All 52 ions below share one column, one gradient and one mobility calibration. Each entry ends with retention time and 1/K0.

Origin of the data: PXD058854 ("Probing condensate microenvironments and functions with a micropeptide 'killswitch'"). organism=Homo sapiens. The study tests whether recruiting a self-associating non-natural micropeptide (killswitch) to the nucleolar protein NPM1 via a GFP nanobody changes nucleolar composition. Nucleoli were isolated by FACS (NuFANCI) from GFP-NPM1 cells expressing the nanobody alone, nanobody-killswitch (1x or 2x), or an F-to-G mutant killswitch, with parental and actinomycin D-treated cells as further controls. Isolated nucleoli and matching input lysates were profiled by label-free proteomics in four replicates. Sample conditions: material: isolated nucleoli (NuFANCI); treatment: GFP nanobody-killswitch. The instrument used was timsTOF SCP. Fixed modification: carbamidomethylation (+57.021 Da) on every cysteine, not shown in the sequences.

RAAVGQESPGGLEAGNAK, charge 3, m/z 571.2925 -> 1/K0 0.887, RT 16.0 min
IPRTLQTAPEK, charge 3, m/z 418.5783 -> 1/K0 0.773, RT 16.8 min
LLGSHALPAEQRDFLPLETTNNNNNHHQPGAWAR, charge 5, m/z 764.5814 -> 1/K0 0.966, RT 36.9 min
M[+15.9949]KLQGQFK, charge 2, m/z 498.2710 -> 1/K0 0.829, RT 13.1 min
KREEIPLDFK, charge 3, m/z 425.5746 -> 1/K0 0.750, RT 27.1 min
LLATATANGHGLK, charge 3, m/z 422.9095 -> 1/K0 0.760, RT 19.1 min
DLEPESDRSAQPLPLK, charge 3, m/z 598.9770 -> 1/K0 0.830, RT 29.7 min
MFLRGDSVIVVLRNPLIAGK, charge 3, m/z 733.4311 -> 1/K0 1.003, RT 51.3 min
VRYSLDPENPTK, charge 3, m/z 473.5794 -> 1/K0 0.781, RT 22.9 min
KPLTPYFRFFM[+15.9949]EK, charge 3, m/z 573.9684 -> 1/K0 0.858, RT 39.9 min
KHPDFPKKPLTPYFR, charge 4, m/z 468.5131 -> 1/K0 0.809, RT 26.5 min
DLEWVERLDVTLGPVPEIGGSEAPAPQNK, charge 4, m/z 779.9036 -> 1/K0 1.053, RT 57.7 min
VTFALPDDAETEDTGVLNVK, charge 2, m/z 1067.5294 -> 1/K0 1.237, RT 45.6 min
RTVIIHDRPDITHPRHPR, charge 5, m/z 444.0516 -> 1/K0 0.793, RT 14.4 min
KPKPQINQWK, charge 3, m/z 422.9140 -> 1/K0 0.776, RT 14.0 min
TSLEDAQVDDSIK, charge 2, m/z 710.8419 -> 1/K0 0.996, RT 25.8 min
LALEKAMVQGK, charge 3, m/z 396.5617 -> 1/K0 0.696, RT 13.9 min
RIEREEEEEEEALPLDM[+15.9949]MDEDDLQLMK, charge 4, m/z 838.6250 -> 1/K0 0.831, RT 44.2 min
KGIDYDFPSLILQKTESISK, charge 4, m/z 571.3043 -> 1/K0 0.828, RT 49.1 min
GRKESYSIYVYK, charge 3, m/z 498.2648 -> 1/K0 0.821, RT 22.0 min
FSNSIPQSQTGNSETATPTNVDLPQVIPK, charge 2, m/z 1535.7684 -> 1/K0 1.423, RT 42.8 min
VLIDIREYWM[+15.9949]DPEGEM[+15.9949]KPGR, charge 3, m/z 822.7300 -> 1/K0 0.967, RT 42.5 min
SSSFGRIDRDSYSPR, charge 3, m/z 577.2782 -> 1/K0 0.853, RT 19.8 min
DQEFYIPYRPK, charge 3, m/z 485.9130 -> 1/K0 0.759, RT 34.3 min
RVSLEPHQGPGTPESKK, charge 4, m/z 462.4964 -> 1/K0 0.769, RT 13.0 min
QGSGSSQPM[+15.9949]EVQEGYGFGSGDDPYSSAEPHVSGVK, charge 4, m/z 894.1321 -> 1/K0 1.030, RT 32.8 min
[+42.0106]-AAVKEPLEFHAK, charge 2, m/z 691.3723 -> 1/K0 0.974, RT 29.0 min
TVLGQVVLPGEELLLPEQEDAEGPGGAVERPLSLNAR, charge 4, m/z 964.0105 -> 1/K0 1.189, RT 57.6 min
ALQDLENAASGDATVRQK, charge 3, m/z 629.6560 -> 1/K0 0.928, RT 27.0 min
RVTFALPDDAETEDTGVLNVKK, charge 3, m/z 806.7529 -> 1/K0 1.015, RT 38.0 min
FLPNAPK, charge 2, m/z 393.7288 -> 1/K0 0.732, RT 20.5 min
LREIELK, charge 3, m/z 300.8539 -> 1/K0 0.664, RT 19.7 min
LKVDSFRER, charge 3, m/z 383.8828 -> 1/K0 0.721, RT 16.9 min
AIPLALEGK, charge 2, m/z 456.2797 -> 1/K0 0.786, RT 32.0 min
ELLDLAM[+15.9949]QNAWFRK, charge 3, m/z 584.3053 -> 1/K0 0.844, RT 44.8 min
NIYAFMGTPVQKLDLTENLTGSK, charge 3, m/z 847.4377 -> 1/K0 1.055, RT 50.6 min
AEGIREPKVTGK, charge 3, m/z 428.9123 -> 1/K0 0.767, RT 13.7 min
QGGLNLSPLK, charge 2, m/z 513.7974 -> 1/K0 0.840, RT 32.8 min
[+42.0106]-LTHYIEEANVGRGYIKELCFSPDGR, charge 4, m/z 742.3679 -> 1/K0 0.995, RT 32.1 min
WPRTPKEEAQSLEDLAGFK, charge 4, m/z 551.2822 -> 1/K0 0.834, RT 42.8 min
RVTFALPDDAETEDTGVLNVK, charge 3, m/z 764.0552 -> 1/K0 0.909, RT 41.9 min
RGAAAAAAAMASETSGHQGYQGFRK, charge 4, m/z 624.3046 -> 1/K0 0.909, RT 23.9 min
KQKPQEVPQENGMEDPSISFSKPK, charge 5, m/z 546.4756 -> 1/K0 0.882, RT 26.0 min
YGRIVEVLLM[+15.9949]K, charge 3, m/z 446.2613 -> 1/K0 0.745, RT 38.3 min
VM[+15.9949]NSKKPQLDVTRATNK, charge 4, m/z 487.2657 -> 1/K0 0.785, RT 13.5 min
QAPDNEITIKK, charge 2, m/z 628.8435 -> 1/K0 0.927, RT 16.5 min
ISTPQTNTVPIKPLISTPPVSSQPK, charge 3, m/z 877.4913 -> 1/K0 0.990, RT 40.2 min
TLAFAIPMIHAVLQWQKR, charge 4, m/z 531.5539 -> 1/K0 0.833, RT 58.6 min
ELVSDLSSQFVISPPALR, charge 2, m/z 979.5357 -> 1/K0 1.143, RT 53.3 min
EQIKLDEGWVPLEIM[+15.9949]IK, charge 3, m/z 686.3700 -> 1/K0 0.871, RT 52.3 min
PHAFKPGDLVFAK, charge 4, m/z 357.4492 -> 1/K0 0.724, RT 31.6 min
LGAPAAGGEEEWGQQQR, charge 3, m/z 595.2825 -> 1/K0 0.841, RT 25.1 min